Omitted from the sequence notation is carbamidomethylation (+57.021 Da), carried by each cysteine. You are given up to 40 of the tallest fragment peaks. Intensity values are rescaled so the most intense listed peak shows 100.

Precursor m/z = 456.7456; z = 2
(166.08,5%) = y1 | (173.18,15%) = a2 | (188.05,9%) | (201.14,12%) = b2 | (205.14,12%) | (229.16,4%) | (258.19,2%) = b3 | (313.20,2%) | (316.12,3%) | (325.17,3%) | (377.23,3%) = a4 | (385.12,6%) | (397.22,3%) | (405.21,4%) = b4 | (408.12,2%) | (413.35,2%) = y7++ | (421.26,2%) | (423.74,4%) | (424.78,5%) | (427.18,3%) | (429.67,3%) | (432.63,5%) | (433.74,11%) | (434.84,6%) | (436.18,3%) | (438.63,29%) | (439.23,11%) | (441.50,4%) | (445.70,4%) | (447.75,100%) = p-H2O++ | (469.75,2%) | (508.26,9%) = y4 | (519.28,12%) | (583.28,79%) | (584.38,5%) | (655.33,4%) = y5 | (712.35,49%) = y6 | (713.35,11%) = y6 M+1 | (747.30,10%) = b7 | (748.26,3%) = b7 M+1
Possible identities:
* SLGFDKVF (confidence 99%)
Modifications: none
Chemical formula: C44H65N9O12
Monoisotopic mass: 911.4753 Da
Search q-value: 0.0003
Protein match: Uromodulin (UMOD, P07911)
Taxon: Homo sapiens
Cleavage: one end was not made by the enzyme

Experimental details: Organism(s): Homo sapiens. Sample conditions: method: Orbitrap Fusion Lumos, chymotrypsin digest, CID. The protein sample was treated with chymotrypsin for digestion. The peptide ions were fragmented by CID. MS2 resolution: low (0.5 m/z tolerance).